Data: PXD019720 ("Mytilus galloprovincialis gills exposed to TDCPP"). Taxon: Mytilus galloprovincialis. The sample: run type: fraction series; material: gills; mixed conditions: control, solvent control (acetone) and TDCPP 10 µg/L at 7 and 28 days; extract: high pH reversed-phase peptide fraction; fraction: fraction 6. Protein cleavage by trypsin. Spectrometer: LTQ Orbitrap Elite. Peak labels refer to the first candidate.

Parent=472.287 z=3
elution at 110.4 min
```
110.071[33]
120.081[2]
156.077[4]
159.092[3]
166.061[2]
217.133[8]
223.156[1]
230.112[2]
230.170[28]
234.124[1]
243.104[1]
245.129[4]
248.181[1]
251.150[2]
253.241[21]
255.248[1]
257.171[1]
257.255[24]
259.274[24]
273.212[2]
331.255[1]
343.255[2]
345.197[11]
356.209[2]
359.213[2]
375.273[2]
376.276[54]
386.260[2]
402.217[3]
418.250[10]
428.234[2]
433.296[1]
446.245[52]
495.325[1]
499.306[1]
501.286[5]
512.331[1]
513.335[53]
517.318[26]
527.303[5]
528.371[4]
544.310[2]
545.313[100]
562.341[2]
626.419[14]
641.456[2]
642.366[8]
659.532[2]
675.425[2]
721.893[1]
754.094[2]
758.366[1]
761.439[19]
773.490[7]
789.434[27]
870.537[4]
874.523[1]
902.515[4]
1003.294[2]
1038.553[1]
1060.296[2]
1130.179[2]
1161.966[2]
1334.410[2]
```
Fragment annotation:
376.28	y1
513.34	y2
257.17	y2(2+)
626.42	y3
773.49	y4
870.54	y5
345.20	b1
446.25	b2
545.31	b3
642.37	b4
789.43	b5
902.52	b6
495.33	y2-H2O
428.23	b2-H2O
527.30	b3-H2O
418.25	a2
517.32	a3
761.44	a5
874.52	a6
217.13	int PF-CO
223.16	int LH-CO
245.13	int PF
251.15	int LH
110.07	imm(H)
120.08	imm(F)
230.17	whole tag
Match: [TMT6plex]-DTVPFLHK[TMT6plex] (0.99)
Modified residues: a TMT 6/10/11-plex tag on the N-terminus and a TMT 6/10/11-plex tag on K8; Molecular formula: C61[13C]8H109N13[15N]2O16; Calculated monoisotopic mass: 1413.8386 Da; Protein: Adenylosuccinate synthase (MGAL_10B065893, A0A8B6BXI6); Protein positions: 12-19; Protein's organism: Mytilus galloprovincialis